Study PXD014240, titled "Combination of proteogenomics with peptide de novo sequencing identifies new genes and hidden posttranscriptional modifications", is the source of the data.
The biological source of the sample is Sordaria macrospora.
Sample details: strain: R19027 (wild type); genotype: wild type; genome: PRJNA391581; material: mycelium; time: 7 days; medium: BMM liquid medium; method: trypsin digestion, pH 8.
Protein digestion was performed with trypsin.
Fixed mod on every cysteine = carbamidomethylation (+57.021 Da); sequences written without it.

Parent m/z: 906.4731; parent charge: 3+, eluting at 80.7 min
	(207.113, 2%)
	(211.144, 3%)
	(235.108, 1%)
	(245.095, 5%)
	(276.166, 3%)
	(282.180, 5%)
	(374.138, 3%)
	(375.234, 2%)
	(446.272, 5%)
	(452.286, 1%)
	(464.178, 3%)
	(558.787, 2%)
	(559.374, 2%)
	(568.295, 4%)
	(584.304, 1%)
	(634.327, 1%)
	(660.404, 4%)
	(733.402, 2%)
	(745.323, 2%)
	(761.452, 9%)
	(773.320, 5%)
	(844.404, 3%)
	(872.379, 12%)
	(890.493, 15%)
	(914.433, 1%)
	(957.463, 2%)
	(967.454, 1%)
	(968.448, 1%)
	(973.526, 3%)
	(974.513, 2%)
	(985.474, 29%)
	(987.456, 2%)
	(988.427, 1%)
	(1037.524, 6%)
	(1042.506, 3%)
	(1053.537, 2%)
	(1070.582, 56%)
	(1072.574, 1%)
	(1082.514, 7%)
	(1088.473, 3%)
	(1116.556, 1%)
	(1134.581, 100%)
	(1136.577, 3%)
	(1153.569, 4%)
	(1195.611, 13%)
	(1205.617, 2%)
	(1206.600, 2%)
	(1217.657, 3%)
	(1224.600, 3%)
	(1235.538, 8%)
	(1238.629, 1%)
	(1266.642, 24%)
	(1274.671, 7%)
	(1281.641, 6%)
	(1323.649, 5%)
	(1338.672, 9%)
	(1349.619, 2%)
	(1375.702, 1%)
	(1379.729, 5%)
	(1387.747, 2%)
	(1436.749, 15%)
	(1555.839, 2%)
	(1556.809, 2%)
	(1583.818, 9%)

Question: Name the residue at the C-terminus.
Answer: R, arginine.

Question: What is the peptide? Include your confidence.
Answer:
- ATENYGHVLPLALGFPM(ox)ETTIAVTR - 0.99

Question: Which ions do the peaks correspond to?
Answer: y2+ at 276.166, y3+ at 375.234, y4+ at 446.272, y6+ at 660.404, y7+ at 761.452, y8+ at 890.493, y9+ at 1037.524, y10+ at 1134.581, y11+ at 1281.641, y12+ at 1338.672, b7+ at 773.320, b9+ at 985.474, b10+ at 1082.514, b11+ at 1195.611, b12+ at 1266.642, b13+ at 1379.729, b14+ at 1436.749, b15+ at 1583.818, b21++ at 1136.577, y9-CH4SO+ at 973.526, y10-CH4SO+ at 1070.582, y10-H2O++ at 558.787, y11-CH4SO+ at 1217.657, y12-CH4SO+ at 1274.671, y13-CH4SO+ at 1387.747, b9-H2O+ at 967.454, b9-NH3+ at 968.448, a7+ at 745.323, internal-LP at 211.144, internal-PM(ox) at 245.095, internal-PLA at 282.180, internal-PM(ox)E at 374.138, internal-PLALG at 452.286, internal-ENYG at 464.178

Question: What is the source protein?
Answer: Amidohydrolase-related domain-containing protein (SMACR_02181, A0A8S8ZTF0), residues 214 to 238.

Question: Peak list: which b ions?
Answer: b7, b9, b10, b11, b12, b13, b14, b15 and b21.

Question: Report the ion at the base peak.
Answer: You are looking at y10+ at m/z 1134.581, which corresponds to the last 10 residues (PMETTIAVTR), charge 1+.

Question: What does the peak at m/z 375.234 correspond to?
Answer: The signal at m/z 375.234 corresponds to y3+, namely the last 3 residues (VTR), charge 1+.